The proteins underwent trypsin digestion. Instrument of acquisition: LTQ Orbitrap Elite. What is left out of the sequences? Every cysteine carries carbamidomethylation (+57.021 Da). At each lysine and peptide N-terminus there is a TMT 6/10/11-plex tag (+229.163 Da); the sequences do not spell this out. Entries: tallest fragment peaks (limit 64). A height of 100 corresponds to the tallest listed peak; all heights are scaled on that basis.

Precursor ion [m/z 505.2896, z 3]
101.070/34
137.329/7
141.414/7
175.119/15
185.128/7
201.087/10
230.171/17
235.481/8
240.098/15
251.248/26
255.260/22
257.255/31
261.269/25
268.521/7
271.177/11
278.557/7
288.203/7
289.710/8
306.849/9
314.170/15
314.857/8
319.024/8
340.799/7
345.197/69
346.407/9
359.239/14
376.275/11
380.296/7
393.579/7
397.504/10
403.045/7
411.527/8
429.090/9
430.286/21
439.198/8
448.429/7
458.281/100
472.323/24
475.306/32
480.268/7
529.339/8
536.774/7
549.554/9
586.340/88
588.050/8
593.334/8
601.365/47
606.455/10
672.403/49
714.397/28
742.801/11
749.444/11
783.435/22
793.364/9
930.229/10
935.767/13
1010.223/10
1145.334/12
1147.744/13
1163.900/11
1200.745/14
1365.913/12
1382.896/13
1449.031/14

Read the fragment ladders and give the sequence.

The neutral mass of the precursor (m/z 505.2896, 3+) is 1512.847 Da.

y series read C-terminus first; origin at water plus a proton (19.018):
y1 175.119: +156.101 = R
y2 288.203: +113.084 = L/I
y3 359.239: +71.036 = A
y4 472.323: +113.084 = L/I
y5 601.365: +129.042 = E
y6 672.403: +71.038 = A
MH+ minus the last y ion: 841.45 = a gap, left open

b-ion series, N-terminus onward, starting at 1.007 (a proton):
b1 345.197: +344.190 = D with the terminal +229.16
b2 458.281: +113.084 = L/I
b3 586.340: +128.059 = Q
b4 714.397: +128.057 = Q

The complement of y 672.403 lies 128.06 from b 714.397: Q

The peptide DLQQQAELAIR is the match, with a theoretical mass of 1512.846 Da. Telling L from I takes more than these masses.

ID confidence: 0.99
Fragment assignments: [(175.119, "y1+"), (288.203, "y2+"), (359.239, "y3+"), (472.323, "y4+"), (601.365, "y5+"), (672.403, "y6+"), (345.197, "b1+"), (458.281, "b2+"), (586.340, "b3+"), (714.397, "b4+"), (271.177, "y2-NH3+"), (783.435, "y7-NH3+"), (430.286, "a2+"), (185.128, "internal LA"), (201.087, "internal AE"), (314.170, "internal AEL"), (101.070, "Q immonium"), (230.171, "intact tag")]